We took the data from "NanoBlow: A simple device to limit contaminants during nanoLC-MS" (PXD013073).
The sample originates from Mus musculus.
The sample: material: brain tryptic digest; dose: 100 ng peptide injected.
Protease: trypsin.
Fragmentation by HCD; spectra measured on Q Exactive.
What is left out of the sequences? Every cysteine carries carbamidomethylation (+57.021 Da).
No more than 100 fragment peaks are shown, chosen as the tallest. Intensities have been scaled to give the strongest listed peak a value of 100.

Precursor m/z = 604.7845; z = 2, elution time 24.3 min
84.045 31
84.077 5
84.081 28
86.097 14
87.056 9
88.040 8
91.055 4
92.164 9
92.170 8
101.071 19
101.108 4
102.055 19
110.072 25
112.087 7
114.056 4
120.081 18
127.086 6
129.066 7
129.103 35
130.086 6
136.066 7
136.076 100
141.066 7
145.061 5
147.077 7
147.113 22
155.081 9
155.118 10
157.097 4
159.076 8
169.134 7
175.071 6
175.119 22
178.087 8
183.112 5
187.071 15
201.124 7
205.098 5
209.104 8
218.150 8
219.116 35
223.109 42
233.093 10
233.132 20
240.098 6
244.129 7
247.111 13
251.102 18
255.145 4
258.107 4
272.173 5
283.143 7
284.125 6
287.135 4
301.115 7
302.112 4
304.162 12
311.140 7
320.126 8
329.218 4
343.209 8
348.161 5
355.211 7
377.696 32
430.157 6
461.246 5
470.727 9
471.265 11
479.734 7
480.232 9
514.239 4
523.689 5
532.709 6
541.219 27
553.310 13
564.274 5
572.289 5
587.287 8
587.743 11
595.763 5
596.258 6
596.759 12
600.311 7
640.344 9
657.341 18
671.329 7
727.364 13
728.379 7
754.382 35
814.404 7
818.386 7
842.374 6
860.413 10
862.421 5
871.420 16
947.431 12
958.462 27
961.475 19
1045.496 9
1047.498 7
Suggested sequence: YSSGSSSPTHAK (confident)
Modifications: none
Formula: C50H77N15O20
Theoretical neutral mass: 1207.5469 Da
Matched intensity: 38%
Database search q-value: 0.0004
From protein: Claudin-11 (Cldn11, Q60771)
Species: Mus musculus
Cleavage: one end was not made by the enzyme
Assigned peaks: 84.081 K-NH3 immonium, 101.108 K immonium, 110.072 H immonium, 129.103 y1-H2O, 130.086 y1-NH3, 136.076 Y immonium, 147.113 y1, 201.124 y2-NH3, 218.150 y2, 223.109 a2, 233.093 b2-H2O, 251.102 b2, 320.126 b3-H2O, 355.211 y3, 470.727 y10-H2O++, 479.734 y10++, 480.232 y10++ isotope, 514.239 y11-H2O++, 553.310 y5, 596.258 parent-NH3++, 640.344 y6, 727.364 y7, 814.404 y8, 871.420 y9, 958.462 y10, 1045.496 y11